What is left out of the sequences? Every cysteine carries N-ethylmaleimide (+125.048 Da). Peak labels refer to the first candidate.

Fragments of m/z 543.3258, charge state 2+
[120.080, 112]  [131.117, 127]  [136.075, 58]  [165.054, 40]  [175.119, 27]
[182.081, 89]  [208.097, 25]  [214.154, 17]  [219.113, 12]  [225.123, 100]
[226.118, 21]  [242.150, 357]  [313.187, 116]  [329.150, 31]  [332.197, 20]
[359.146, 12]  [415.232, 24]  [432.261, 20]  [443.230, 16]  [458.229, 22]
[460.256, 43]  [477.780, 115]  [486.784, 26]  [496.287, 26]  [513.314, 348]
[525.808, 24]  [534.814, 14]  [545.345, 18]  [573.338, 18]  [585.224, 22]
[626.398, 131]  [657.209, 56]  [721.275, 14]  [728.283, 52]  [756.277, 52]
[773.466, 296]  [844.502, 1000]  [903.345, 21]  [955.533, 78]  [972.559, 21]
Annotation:
  175.119 y1 +R
  513.314 y4 +PQI
  626.398 y5 +L
  773.466 y6 +F
  844.502 y7 +A
  972.559 y8 +Q
  486.784 y8^2
  242.150 b2 +LQ
  313.187 b3 +A
  460.256 b4 +F
  573.338 b5 +L
  496.287 y4-NH3
  955.533 y8-NH3
  225.123 b2-NH3
  443.230 b4-NH3
  214.154 a2
  432.261 a4
  545.345 a5
  534.814 parent-NH3^2
  219.113 internal AF
  226.118 internal PQ
  332.197 internal AFL
  120.080 imm. F
Best match: LQAFLPQIR
Conf.: high
Other possibilities: none found
Mods: none
Molecular formula: C51H84N14O12
Bonds covered: 6 of 8
Measured neutral mass: 1084.637 Da

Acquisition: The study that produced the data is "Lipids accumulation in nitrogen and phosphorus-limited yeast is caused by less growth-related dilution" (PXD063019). The study's record names Yarrowia lipolytica and Rhodotorula toruloides. Digested with trypsin. Fragmentation type: HCD.